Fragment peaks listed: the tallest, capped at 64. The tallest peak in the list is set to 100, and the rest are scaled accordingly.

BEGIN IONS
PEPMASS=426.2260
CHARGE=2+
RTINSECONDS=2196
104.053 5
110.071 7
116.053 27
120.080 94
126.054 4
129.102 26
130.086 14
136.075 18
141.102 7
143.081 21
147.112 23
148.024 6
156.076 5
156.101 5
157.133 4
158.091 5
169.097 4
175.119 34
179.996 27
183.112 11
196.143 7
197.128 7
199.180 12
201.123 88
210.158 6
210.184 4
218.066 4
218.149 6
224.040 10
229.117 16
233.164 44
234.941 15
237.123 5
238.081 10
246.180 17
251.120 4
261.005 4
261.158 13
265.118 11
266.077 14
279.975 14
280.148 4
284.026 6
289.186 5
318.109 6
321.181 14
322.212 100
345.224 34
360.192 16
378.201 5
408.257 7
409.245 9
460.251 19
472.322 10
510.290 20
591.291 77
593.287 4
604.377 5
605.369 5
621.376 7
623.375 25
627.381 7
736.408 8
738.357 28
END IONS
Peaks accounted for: imm(F) (120.080), y5 (591.291), a2 (233.164), y1 (175.119), y3 (345.224), y6 (738.357), y4 (460.251), b2 (261.158), MDA internal (318.109), imm(M) (104.053), y1-NH3 (158.091)
Putative peptide: LFMDAVR
Estimated probability: 0.98
Next best: n/a
Modifications: none | Elemental formula: C38H62N10O10S | Calculated monoisotopic mass: 850.4371 Da | Bond coverage: 5 of 6 | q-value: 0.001 | Measured neutral mass: 850.437 Da | Stretches of unproven order: A5-V6

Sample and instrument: Digestion was done with trypsin. Which instrument? Q Exactive HF.